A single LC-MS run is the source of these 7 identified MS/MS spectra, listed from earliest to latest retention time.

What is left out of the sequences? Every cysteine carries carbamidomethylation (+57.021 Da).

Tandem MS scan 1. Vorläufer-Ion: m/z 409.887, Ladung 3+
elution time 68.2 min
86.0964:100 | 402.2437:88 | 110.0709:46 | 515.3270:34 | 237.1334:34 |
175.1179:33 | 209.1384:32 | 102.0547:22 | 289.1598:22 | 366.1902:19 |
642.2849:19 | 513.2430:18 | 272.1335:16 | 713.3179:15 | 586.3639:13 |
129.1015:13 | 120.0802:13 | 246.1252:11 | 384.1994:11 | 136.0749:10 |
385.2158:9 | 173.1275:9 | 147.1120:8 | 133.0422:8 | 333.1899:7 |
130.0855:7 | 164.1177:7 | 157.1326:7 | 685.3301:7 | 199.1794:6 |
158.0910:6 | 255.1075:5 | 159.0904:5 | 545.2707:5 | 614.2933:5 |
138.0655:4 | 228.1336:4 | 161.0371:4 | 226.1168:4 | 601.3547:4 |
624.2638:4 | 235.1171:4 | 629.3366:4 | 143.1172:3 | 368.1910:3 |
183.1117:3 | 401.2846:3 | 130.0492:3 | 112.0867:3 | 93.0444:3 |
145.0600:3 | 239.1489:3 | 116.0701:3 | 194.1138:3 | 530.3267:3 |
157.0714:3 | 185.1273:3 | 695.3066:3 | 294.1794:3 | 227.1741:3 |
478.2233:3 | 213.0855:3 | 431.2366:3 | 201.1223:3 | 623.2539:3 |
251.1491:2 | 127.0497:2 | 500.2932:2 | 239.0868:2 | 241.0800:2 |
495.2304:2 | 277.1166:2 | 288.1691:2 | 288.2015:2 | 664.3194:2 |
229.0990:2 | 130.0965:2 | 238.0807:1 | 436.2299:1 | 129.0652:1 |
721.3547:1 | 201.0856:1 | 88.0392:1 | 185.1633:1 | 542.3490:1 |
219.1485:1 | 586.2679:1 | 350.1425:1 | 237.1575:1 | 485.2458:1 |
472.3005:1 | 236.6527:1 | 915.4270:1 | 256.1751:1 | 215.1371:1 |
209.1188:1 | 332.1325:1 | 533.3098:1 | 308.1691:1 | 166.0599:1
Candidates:
1. HVFEEAILNR, near certain, 99%
Fragment annotation:
86.0964: immonium L/I
402.2437: y3
110.0709: immonium H
515.3270: y4
237.1334: b2
175.1179: y1
209.1384: a2
102.0547: immonium E
289.1598: y2
366.1902: b3-H2O
642.2849: b5
513.2430: b4
272.1335: y2-NH3
713.3179: b6
586.3639: y5
120.0802: immonium F
384.1994: b3
385.2158: y3-NH3
157.1326: internal AI-CO
685.3301: a6
199.1794: internal IL-CO
158.0910: y1-NH3
614.2933: a5
228.1336: internal LN
112.0867: immonium R-NH3
185.1273: internal AI
695.3066: b6-H2O
227.1741: internal IL
495.2304: b4-H2O
277.1166: internal FE
201.0856: internal EA
485.2458: a4

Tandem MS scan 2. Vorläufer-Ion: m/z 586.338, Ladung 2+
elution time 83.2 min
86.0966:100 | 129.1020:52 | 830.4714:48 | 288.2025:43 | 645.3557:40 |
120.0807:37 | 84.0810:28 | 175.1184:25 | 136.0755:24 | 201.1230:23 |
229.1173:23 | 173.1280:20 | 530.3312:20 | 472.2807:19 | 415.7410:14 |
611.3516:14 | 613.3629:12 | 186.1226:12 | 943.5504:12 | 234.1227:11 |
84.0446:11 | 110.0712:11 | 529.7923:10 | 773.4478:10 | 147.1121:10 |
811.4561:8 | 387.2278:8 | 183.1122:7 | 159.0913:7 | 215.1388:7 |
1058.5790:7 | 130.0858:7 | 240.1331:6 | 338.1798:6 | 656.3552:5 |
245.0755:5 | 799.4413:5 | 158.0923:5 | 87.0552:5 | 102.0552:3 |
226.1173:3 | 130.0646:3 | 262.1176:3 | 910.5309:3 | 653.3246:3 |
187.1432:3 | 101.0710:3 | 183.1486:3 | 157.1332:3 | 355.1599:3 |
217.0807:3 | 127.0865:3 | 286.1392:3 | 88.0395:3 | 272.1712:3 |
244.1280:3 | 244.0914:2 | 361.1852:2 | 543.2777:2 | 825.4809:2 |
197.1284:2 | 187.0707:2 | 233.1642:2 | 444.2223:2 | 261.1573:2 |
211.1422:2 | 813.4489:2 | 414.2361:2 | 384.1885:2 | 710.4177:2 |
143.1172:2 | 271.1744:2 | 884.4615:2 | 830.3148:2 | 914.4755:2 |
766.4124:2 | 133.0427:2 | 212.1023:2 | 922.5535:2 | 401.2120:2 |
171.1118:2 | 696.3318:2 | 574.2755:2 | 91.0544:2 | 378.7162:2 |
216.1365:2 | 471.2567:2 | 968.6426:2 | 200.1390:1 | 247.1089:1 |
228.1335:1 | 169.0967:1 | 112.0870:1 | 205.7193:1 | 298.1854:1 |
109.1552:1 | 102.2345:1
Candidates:
1. LDLGKDLEIR, near certain, 99%
Fragment annotation:
86.0966: immonium L/I
830.4714: y7
288.2025: y2
645.3557: y5
84.0810: immonium K-NH3
175.1184: y1
201.1230: a2
229.1173: b2
530.3312: y4
472.2807: y8^2
415.7410: y7^2
186.1226: internal GK
943.5504: y8
84.0446: immonium E-H2O
529.7923: y9^2
773.4478: y6
387.2278: y6^2
1058.5790: y9
158.0923: y1-NH3
102.0552: immonium E
286.1392: internal DLG
88.0395: immonium D
244.1280: internal KD
813.4489: y7-NH3
414.2361: internal DLGK
143.1172: internal LG-CO
271.1744: y2-NH3
884.4615: b8
171.1118: internal LG
378.7162: y6-NH3^2
112.0870: immonium R-NH3

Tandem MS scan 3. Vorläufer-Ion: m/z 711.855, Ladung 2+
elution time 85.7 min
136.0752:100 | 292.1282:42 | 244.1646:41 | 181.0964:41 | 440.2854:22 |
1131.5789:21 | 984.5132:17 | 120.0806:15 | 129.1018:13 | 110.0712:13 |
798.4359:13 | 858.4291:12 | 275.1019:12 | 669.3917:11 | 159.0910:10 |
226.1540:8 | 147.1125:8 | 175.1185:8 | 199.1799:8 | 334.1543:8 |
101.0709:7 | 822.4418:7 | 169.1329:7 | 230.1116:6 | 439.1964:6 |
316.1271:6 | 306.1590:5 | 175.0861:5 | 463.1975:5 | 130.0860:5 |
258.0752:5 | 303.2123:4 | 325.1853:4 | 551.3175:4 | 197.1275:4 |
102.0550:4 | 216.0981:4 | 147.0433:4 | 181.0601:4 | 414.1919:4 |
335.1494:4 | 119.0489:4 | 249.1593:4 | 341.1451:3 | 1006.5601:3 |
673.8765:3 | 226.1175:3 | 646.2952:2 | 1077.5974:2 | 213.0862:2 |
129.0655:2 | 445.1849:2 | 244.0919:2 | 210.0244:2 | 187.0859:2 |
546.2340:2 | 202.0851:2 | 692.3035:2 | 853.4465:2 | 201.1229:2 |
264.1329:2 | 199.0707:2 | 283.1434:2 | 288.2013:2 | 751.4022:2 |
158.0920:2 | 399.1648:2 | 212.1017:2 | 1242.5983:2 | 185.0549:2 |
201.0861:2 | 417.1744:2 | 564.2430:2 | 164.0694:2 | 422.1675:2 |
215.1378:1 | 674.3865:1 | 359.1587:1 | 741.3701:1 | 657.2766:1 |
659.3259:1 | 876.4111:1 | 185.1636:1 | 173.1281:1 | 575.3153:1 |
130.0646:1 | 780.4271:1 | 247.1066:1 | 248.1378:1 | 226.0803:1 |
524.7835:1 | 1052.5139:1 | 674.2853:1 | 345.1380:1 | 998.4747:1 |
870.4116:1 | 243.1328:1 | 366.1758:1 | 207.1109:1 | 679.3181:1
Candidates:
1. YQFWETQPVPK, near certain, 99%
Fragment annotation:
136.0752: immonium Y
292.1282: b2
244.1646: y2
440.2854: y4
1131.5789: y9
984.5132: y8
120.0806: immonium F
129.1018: y1-H2O
798.4359: y7
275.1019: b2-NH3
669.3917: y6
159.0910: immonium W
226.1540: y2-H2O
147.1125: y1
334.1543: internal FW
101.0709: immonium Q
169.1329: internal PV-CO
230.1116: internal TQ
439.1964: b3
316.1271: internal WE
306.1590: internal FW-CO
463.1975: internal FWE
130.0860: y1-NH3
325.1853: internal QPV
551.3175: y5-NH3
197.1275: internal PV
102.0550: immonium E
226.1175: internal QP
445.1849: internal FWE-H2O
264.1329: a2
399.1648: internal WET-H2O
212.1017: internal TQ-H2O
417.1744: internal WET
564.2430: internal FWET
422.1675: b3-NH3
780.4271: y7-H2O

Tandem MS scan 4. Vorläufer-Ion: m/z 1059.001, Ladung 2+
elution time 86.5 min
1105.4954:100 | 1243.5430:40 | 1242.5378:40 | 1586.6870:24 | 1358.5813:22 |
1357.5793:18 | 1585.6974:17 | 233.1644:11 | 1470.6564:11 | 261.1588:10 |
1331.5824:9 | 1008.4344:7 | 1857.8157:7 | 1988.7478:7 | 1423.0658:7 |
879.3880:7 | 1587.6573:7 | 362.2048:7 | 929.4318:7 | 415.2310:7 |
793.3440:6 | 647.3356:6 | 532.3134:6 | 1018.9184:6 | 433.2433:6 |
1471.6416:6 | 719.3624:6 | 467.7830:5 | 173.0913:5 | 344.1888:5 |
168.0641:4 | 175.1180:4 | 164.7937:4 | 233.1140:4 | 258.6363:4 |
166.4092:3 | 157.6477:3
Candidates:
1. FITAVDIDHPECTENLSR, near certain, 99%
Fragment annotation:
1105.4954: y9
1243.5430: y10 M+1
1242.5378: y10
1358.5813: y11 M+1
1357.5793: y11
1585.6974: y13
233.1644: a2
1470.6564: y12
261.1588: b2
1008.4344: y8
879.3880: y7
362.2048: b3
415.2310: b4-H2O
793.3440: y13^2
647.3356: b6
532.3134: b5
433.2433: b4
719.3624: y6
173.0913: internal TA
344.1888: b3-H2O
175.1180: y1

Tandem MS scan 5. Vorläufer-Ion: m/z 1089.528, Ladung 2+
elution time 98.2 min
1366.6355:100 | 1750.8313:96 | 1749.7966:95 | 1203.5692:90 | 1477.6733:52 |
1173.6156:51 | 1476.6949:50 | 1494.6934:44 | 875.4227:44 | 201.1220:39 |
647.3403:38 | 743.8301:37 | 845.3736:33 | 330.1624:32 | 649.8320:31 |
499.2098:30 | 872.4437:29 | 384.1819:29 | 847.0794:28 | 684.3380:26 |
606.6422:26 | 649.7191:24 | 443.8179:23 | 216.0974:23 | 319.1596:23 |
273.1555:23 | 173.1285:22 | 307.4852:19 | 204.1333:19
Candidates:
1. VTLDPSAQYNAEELNTLDGK, very likely, 90%
Fragment annotation:
1366.6355: y12
1749.7966: y16
1203.5692: y11
1477.6733: y13-NH3
1476.6949: y13-H2O
1494.6934: y13
875.4227: y16^2
201.1220: b2
647.3403: y6
330.1624: internal TLD
872.4437: y8-NH3
384.1819: internal PSAQ
216.0974: internal NT
319.1596: y3
173.1285: a2
204.1333: y2

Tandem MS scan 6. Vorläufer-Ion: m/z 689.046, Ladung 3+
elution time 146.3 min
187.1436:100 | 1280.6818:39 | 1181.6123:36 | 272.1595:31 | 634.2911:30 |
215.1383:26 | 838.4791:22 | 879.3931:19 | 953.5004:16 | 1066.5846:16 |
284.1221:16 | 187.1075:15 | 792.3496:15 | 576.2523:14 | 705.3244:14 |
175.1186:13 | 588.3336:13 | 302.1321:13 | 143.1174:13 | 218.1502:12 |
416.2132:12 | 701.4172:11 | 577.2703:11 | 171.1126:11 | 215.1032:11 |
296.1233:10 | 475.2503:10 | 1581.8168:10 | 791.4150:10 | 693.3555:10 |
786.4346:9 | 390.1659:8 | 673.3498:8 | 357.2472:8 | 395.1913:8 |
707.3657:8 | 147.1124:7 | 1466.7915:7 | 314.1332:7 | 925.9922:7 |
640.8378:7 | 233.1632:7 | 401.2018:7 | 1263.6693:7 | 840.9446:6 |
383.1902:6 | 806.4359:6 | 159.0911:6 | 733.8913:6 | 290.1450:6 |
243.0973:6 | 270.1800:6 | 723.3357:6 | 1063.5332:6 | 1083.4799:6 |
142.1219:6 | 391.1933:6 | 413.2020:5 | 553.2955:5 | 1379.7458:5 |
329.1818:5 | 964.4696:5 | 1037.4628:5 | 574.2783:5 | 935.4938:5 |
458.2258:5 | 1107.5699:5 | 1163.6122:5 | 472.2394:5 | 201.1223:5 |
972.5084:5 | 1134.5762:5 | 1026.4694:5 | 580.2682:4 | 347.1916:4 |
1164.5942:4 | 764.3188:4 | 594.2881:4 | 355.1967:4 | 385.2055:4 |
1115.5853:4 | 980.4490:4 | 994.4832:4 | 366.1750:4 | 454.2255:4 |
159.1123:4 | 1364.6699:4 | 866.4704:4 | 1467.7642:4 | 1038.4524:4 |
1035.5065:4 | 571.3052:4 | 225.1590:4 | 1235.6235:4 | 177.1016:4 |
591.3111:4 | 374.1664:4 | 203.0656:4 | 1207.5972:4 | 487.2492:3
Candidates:
1. TLGLVDSVVDIDHLLQEAK, near certain, 99%
Fragment annotation:
187.1436: a2
1280.6818: y11
1181.6123: y10
272.1595: b3
215.1383: b2
838.4791: y7
953.5004: y8
1066.5846: y9
284.1221: internal VDS-H2O
187.1075: internal SV
588.3336: y5
302.1321: internal VDS
143.1174: internal LG-CO
218.1502: y2
701.4172: y6
171.1126: internal LG
215.1032: internal VD
475.2503: y4
1581.8168: y14
791.4150: y14^2
147.1124: y1
1466.7915: y13
925.9922: y17^2
640.8378: y11^2
401.2018: internal VDSV
1263.6693: y11-NH3
840.9446: y15^2
733.8913: y13^2
270.1800: internal GLV
1379.7458: y12
329.1818: y3-H2O
935.4938: y8-H2O
458.2258: y4-NH3
1163.6122: y10-H2O
201.1223: y2-NH3
347.1916: y3
1164.5942: y10-NH3
385.2055: internal GLVD
366.1750: internal IDH
159.1123: internal SV-CO
571.3052: y5-NH3
591.3111: y10^2
203.0656: internal DS

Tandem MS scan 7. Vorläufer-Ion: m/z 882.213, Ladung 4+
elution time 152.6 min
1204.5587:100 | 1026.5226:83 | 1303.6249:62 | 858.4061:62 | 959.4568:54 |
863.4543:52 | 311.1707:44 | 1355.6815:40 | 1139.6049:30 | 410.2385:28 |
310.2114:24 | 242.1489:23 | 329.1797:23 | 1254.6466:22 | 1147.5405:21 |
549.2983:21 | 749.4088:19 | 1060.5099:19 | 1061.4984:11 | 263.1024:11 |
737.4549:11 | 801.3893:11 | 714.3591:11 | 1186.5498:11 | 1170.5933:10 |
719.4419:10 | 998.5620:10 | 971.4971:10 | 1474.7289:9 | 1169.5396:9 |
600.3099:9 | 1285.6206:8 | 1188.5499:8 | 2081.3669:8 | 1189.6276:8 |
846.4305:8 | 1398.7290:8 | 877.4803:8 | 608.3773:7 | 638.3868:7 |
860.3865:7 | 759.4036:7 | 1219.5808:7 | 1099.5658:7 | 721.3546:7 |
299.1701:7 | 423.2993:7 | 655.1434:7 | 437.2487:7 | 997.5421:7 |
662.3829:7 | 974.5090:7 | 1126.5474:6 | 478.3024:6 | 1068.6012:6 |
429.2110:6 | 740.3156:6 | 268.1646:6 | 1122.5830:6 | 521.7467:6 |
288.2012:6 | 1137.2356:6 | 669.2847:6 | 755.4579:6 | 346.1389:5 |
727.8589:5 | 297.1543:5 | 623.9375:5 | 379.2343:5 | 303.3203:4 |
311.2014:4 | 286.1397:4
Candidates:
1. IQSVPLVIGQFLEAVDQNTGIVGSTTGSNYYVR, very likely, 90%
Fragment annotation:
1204.5587: y11
1303.6249: y12
858.4061: y7
959.4568: y8
311.1707: b3-H2O
410.2385: b4-H2O
310.2114: internal VPL
242.1489: b2
329.1797: b3
1147.5405: y10
1060.5099: y9
737.4549: b7
801.3893: y6
714.3591: y5
1186.5498: y11-H2O
719.4419: b7-H2O
600.3099: y4
1285.6206: y12-H2O
608.3773: internal PLVIGQ
638.3868: b6
299.1701: internal IGQ
423.2993: internal PLVI
437.2487: y3
521.7467: y9-H2O^2
286.1397: internal AVD

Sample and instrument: Species sampled: Mytilus edulis. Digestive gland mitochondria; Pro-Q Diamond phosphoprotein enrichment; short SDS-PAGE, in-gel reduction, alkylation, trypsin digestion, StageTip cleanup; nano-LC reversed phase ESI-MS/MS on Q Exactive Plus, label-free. Conditions of this sample: material: digestive gland mitochondria; extract: phosphoprotein enrichment; treatment: normoxic control. enzyme=trypsin.